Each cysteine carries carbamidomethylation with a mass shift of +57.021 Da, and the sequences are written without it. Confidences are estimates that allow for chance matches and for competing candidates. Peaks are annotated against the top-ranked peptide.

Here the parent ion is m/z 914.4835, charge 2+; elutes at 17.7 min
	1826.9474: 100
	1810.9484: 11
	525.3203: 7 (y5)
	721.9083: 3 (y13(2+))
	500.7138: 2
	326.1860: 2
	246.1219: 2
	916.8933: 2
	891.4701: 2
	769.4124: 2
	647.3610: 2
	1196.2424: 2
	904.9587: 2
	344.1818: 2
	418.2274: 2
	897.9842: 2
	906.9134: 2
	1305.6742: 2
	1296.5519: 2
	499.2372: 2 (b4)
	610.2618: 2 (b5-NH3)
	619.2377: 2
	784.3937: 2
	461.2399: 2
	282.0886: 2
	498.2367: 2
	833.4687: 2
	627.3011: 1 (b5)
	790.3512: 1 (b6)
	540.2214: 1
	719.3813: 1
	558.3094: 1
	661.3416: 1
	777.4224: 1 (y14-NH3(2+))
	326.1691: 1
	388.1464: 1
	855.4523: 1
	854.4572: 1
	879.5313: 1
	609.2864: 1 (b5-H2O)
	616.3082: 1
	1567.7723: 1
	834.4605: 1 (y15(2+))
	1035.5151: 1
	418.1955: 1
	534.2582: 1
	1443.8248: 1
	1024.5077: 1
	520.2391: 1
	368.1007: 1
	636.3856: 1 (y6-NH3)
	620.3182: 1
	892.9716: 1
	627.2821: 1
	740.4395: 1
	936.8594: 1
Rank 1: CPQLQYTGVQKPGPVR (confidence 90%)
Elemental formula: C80H130N24O23S
Theoretical neutral mass: 1826.9461 Da
Error: +3.4 ppm
Share of listed intensity explained: 10%
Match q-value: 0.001
Residues the ladder does not order: P2-Q3, T7-K11, P12-R16

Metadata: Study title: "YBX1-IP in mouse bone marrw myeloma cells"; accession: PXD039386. The biological material was derived from Mus musculus. Sample details: material: bone marrow myeloma cells; treatment: immunoprecipitation with anti-YBX1 antibody; extract: YBX1 immunoprecipitate, in-gel trypsin digest. Proteins were cut into peptides with trypsin. Fragmentation: CID; instrument: Q Exactive HF.